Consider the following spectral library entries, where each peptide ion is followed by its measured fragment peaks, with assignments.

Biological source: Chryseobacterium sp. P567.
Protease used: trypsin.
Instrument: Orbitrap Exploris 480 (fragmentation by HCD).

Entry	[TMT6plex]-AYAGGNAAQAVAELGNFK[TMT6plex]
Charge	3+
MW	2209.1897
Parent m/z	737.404
m/z|intensidad|asignación
110.071|295|
120.081|516|immonium F
136.075|415|immonium Y
175.119|126|
200.102|172|
202.077|977|
211.180|253|
230.170|707|whole tag
239.175|224|
248.181|184|
331.217|238|
376.275|1000|y1
382.200|324|
407.265|123|
417.719|992|
453.237|500|
473.328|571|
483.244|281|
505.319|141|
523.344|205|y2
544.364|190|
552.785|703|
562.247|172|
576.352|222|
624.391|412|
637.388|182|y3
659.393|144|
694.408|761|y4
709.478|172|
763.392|479|b6
776.472|150|
807.494|205|y5
834.429|401|b7
893.490|178|
905.467|418|b8
936.535|188|y6
1001.533|201|
1007.573|294|y7
1033.528|183|b9
1104.563|185|b10
Probability: 99%

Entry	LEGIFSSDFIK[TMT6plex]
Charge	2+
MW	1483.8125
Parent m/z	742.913
m/z|intensidad|asignación
110.071|103|
120.081|554|immonium F
136.075|50|
143.118|251|int GI-CO
171.113|59|int GI
187.071|83|int EG
202.077|211|
215.139|354|a2
230.170|509|whole tag
233.165|68|int IF-CO
235.107|84|int FS
243.134|575|b2
248.180|80|
254.150|55|
261.160|64|int IF
282.145|74|b3-H2O
300.155|1000|b3
318.181|50|int GIF
376.275|867|y1
385.244|263|a4
393.234|53|
413.239|48|b4
437.166|70|int FSSD
489.359|387|y2
531.312|61|
590.407|53|
636.427|425|y3
644.405|74|
709.411|47|
751.454|199|y4
777.488|48|
838.485|271|y5
925.517|415|y6
926.520|477|y6 M+1
1055.576|50|
1072.586|309|y7
1073.589|661|
1243.695|89|
1327.770|52|
1328.775|70|
Probability: 99%

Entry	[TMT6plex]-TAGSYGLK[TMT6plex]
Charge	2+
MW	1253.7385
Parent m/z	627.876
m/z|intensidad|asignación
110.071|380|
202.078|1000|
230.170|659|whole tag
248.181|124|
328.673|101|
329.173|109|
329.673|131|
331.218|304|b1
365.193|145|
376.275|261|y1
392.702|309|
393.204|567|
393.703|674|
414.725|130|
415.224|142|
428.221|242|
428.723|574|
429.222|839|
471.769|204|
485.764|121|
519.279|110|
519.825|168|
533.822|408|
546.307|123|b4
546.381|138|y3
562.333|130|
570.349|189|
575.344|104|
584.347|279|
613.866|154|
618.868|165|precursor-H2O^2+
709.445|101|y4
766.392|116|b6
853.500|117|y6
879.476|131|b7
924.534|190|y7
1025.580|154|
1097.621|161|
1098.623|280|
1100.627|710|
Probability: 99%

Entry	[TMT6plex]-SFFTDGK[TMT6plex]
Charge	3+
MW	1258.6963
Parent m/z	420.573
m/z|intensidad|asignación
110.071|21|
120.081|1000|immonium F
136.075|24|
157.125|40|
158.612|27|
171.076|32|
176.159|23|
186.091|27|
186.123|37|
189.086|26|int TD-CO
202.077|58|
217.081|31|int TD
230.170|210|whole tag
289.207|34|a1
313.244|28|
317.202|276|b1
329.238|21|
333.694|22|
369.213|28|
376.275|238|y1
432.294|19|
433.297|543|y2
436.275|208|a2
443.281|51|
446.259|50|b2-H2O
463.308|179|
464.270|740|b2
530.313|77|y3-H2O
544.328|53|
548.323|337|y3
572.323|193|
576.391|70|
583.343|162|a3
611.338|277|b3
631.360|39|y4-H2O
649.371|80|y4
668.357|19|
685.406|68|
694.375|62|b4-H2O
712.387|23|b4
Probability: 99%

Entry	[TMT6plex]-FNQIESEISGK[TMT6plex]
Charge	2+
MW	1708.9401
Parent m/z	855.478
m/z|intensidad|asignación
188.159|87|
202.078|192|
230.170|1000|whole tag
248.180|120|
349.244|165|a1
376.276|190|y1
377.239|275|b1
433.297|201|y2
491.281|227|b2
508.309|71|
520.329|366|y3
591.345|165|a3
619.340|395|b3
633.413|229|y4
704.430|93|a4
732.424|210|b4
762.456|75|y5
785.422|83|
846.970|260|precursor-NH3^2+
847.465|488|precursor-NH3^2+ M+1
849.487|255|y6
861.466|226|b5
948.498|89|b6
978.530|260|y7
979.532|264|y7 M+1
1077.541|195|b7
1078.544|263|b7 M+1
1091.615|121|y8
1092.617|159|y8 M+1
1190.624|85|b8
1191.627|165|
1220.675|89|
1278.658|86|
1333.715|74|y10
1334.718|182|
1481.786|145|
1535.803|76|
1536.802|92|
1552.823|339|
1553.825|570|
Probability: 99%